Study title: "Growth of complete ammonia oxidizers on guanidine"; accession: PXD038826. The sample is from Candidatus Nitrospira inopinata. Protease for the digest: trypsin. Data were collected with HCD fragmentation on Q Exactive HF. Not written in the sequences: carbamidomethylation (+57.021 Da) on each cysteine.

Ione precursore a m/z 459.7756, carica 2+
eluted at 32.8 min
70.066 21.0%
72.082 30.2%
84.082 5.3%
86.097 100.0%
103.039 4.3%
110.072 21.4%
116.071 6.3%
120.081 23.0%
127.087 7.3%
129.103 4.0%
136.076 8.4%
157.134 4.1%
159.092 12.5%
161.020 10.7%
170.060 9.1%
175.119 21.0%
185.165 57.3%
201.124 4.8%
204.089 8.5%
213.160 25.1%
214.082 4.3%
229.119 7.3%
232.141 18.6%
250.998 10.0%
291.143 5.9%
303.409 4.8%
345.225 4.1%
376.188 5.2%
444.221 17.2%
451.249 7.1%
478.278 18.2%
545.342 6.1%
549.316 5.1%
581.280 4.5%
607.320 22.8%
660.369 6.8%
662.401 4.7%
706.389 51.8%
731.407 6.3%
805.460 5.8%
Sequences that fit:
- IVVEFVGR (0.99)
Modified residues: none; Formula: C43H71N11O11; Theoretical neutral mass: 917.5335 Da; Precursor error: +3.5 ppm; Matched intensity: 65%; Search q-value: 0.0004; Protein match: Riboflavin biosynthesis protein (ribF, A0A0S4KW98); Location: 270-277; Precursor neutral mass: 917.537 Da
Fragment ions: Imm-V = 72.082; Imm-L/I = 86.097; Imm-F = 120.081; y1 = 175.119; a2 = 185.165; internal VE-28 = 201.124; b2 = 213.160; internal VE = 229.119; y2 = 232.141; internal VEF = 376.188; y4 = 478.278; y5 = 607.320; y6 = 706.389; y7 = 805.460